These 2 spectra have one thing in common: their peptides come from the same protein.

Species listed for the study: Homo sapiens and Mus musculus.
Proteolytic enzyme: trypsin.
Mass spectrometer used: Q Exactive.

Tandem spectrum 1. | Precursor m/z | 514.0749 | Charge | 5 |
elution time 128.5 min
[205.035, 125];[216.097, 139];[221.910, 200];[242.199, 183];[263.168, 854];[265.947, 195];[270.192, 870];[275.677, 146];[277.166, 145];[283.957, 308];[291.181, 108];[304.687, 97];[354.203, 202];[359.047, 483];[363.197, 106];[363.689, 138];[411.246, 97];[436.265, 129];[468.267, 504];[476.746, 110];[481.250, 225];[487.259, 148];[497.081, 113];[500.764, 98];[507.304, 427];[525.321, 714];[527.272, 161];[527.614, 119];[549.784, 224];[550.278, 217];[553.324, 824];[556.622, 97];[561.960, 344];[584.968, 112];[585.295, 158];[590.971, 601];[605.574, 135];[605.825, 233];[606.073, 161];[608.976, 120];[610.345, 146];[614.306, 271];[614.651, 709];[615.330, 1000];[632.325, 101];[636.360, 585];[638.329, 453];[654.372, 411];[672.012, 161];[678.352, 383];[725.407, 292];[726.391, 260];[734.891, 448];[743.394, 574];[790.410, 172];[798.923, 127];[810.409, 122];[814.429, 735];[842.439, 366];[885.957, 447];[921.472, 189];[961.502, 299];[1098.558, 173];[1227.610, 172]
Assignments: y3 (411.246); y4 (468.267); y5 (615.330); y6 (743.394); y7 (814.429); y8 (961.502); y8++ (481.250); y10 (1227.610); y10++ (614.306); y11++ (678.352); y13++ (798.923); y14++ (842.439); y14+++ (561.960); y15++ (885.957); y15+++ (590.971); y16++ (921.472); y16+++ (614.651); y17+++ (638.329); y18+++ (672.012); b2 (270.192); b4 (553.324); b4++ (277.166); b5 (654.372); b6 (725.407); b10 (1098.558); b10++ (549.784); b13++ (734.891); y6-NH3++ (363.689); y13-NH3++ (790.410); b5-H2O (636.360); b6-H2O++ (354.203); b13-NH3++ (726.391); a2 (242.199); int SQ (216.097)
Match: RIPWTAASSQLKEHFAQFGHVR
Estimated confidence: 99%
Next best: none

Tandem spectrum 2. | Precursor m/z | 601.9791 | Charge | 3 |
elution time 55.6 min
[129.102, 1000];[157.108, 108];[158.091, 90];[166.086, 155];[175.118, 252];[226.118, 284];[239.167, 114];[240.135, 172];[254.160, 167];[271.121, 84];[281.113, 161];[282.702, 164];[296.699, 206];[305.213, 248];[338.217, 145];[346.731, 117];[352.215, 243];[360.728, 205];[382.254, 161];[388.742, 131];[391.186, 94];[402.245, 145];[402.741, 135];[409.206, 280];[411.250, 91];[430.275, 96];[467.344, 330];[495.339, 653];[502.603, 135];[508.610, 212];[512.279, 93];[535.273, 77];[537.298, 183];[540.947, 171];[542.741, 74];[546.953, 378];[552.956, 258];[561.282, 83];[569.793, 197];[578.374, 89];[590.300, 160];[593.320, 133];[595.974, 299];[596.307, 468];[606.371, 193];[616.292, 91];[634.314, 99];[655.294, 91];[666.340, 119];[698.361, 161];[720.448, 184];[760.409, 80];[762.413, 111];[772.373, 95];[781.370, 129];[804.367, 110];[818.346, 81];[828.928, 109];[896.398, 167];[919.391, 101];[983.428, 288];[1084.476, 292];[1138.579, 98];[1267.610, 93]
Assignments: y1 (166.086); y2 (281.113); y3 (409.206); y4 (537.298); y5 (666.340); y6 (781.370); y6++ (391.186); y7 (896.398); y8 (983.428); y9 (1084.476); y9++ (542.741); y11++ (655.294); b2 (254.160); b3 (382.254); b4 (495.339); b5++ (296.699); b6 (720.448); b6++ (360.728); b7++ (411.250); b9++ (512.279); b10 (1138.579); b10++ (569.793); b11 (1267.610); b11++ (634.314); b12++ (698.361); b13++ (762.413); b4-H2O++ (239.167); b6-NH3++ (352.215); b7-H2O++ (402.245); b7-NH3++ (402.741); b10-NH3++ (561.282); a4 (467.344); p-H2O+++ (595.974); p-NH3+++ (596.307); int PQ (226.118)
Match: RPKLPQTSDDEKKDF
Estimated confidence: 99%
Next best: none

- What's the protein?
  SRA stem-loop-interacting RNA-binding protein, mitochondrial (SLIRP, Q9GZT3, Homo sapiens).

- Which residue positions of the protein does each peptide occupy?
  RIPWTAASSQLKEHFAQFGHVR (25-46), RPKLPQTSDDEKKDF (95-109).

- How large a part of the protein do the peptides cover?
  Coverage by residue: 37 of 109 (34%).